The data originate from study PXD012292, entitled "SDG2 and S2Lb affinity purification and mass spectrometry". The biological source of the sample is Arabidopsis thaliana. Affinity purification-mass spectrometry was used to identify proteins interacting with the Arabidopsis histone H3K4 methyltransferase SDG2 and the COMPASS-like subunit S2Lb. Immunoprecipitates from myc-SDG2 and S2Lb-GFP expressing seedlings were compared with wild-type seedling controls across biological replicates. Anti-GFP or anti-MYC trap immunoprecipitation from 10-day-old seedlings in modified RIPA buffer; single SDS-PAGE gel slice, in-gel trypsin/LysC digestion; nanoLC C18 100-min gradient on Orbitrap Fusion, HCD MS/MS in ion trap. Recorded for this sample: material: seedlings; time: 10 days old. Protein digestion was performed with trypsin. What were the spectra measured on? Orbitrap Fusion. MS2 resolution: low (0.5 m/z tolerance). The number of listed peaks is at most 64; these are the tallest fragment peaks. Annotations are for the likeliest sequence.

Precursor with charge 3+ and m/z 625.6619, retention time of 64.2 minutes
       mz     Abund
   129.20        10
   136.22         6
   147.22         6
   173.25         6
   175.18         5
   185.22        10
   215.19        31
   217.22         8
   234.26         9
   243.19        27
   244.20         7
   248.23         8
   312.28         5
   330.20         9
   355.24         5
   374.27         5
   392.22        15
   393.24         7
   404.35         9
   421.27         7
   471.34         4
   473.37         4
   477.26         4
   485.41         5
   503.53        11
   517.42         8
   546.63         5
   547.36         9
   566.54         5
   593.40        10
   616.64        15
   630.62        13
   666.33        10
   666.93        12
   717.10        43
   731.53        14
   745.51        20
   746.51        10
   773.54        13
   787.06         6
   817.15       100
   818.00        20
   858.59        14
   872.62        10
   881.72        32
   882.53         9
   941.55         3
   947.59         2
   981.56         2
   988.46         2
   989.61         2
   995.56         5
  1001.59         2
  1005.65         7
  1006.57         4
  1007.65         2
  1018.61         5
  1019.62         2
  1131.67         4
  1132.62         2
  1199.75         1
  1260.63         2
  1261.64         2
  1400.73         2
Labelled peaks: {"y(1) +K": 147.22, "y(2) +S": 234.26, "y(9)": 1018.61, "y(10) +I": 1131.67, "y(10)²⁺": 566.54, "y(11) +E": 1260.63, "y(11)²⁺": 630.62, "y(12)²⁺ +A": 666.33, "y(13)²⁺ +T": 717.10, "y(14)²⁺ +L": 773.54, "y(15)²⁺ +S": 817.15, "y(16)²⁺ +E": 881.72, "b(2) +IE": 243.19, "b(3) +S": 330.20, "y(1)-H2O": 129.20, "y(2)-NH3": 217.22, "y(5)-H2O": 473.37, "y(9)-NH3": 1001.59, "y(16)-H2O²⁺": 872.62, "b(3)-H2O": 312.28, "a(2)": 215.19, "y(9)+i": 1019.62, "y(10)+i": 1132.62}
Shortlist:
- IESLTAEIEELRGAESK, firm, 99%
Modifications: none; Molecular formula: C79H135N21O31; Theoretical neutral mass: 1873.9633 Da; Explained intensity: 54%; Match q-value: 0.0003; Measured neutral mass: 1873.964 Da